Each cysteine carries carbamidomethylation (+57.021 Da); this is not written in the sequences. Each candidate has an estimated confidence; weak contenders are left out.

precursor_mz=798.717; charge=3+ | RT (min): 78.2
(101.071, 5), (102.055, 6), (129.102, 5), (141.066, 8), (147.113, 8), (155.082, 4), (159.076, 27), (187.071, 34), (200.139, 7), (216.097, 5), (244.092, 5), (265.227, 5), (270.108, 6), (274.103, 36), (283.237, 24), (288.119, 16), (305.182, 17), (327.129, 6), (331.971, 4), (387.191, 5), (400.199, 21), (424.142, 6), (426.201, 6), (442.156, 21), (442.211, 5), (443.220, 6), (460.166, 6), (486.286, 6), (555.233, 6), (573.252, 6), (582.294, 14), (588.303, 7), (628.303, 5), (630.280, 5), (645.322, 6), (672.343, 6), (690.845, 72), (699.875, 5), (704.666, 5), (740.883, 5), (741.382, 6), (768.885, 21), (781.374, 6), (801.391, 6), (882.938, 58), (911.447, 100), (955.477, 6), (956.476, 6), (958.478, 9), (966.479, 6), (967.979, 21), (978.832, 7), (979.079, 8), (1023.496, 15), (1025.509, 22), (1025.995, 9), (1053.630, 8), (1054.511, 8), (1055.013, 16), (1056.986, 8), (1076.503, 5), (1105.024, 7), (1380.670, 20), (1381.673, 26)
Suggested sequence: GETGDLGPMGVPGRDGVPGGPGETGK [0.99]
Modified residues: none | Molecular formula: C99H160N30O37S | Bond coverage: 14 of 25 | Source protein: Collagen alpha-3(VI) chain (COL6A3, P12111) | Position in protein: 2171-2196 | Residues the ladder does not order: G1-E2, P8-M9, G10-V11, P12-D15, G16-V17, P18-G19, P21-E23, T24-G25
Assigned peaks:
(101.071, 5) ?, (102.055, 6) Imm-E, (129.102, 5) y1-H2O+, (141.066, 8) ?, (147.113, 8) y1+, (155.082, 4) internal-GP, (159.076, 27) a2+, (187.071, 34) b2+, (200.139, 7) ?, (216.097, 5) ?, (244.092, 5) ?, (265.227, 5) ?, (270.108, 6) b3-H2O+, (274.103, 36) internal-TGD, (283.237, 24) ?, (288.119, 16) b3+, (305.182, 17) y3+, (327.129, 6) b4-H2O+, (331.971, 4) ?, (387.191, 5) ?, (400.199, 21) y9++, (424.142, 6) ?, (426.201, 6) ?, (442.156, 21) b5-H2O+, (442.211, 5) ?, (443.220, 6) ?, (460.166, 6) b5+, (486.286, 6) ?, (555.233, 6) b6-H2O+, (573.252, 6) b6+, (582.294, 14) ?, (588.303, 7) y6+, (628.303, 5) y7-NH3+, (630.280, 5) b7+, (645.322, 6) y7+, (672.343, 6) ?, (690.845, 72) y15++, (699.875, 5) ?, (704.666, 5) ?, (740.883, 5) ?, (741.382, 6) ?, (768.885, 21) y17++, (781.374, 6) y9-H2O+, (801.391, 6) ?, (882.938, 58) y19++, (911.447, 100) y20++, (955.477, 6) y11+, (956.476, 6) y11+ 13C, (958.478, 9) ?, (966.479, 6) ?, (967.979, 21) y21++, (978.832, 7) ?, (979.079, 8) ?, (1023.496, 15) ?, (1025.509, 22) y22++, (1025.995, 9) ?, (1053.630, 8) ?, (1054.511, 8) ?, (1055.013, 16) ?, (1056.986, 8) ?, (1076.503, 5) ?, (1105.024, 7) ?, (1380.670, 20) y15+, (1381.673, 26) y15+ 13C

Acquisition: Origin (species): Homo sapiens. The digesting enzyme was trypsin. Fragmentation was carried out by HCD.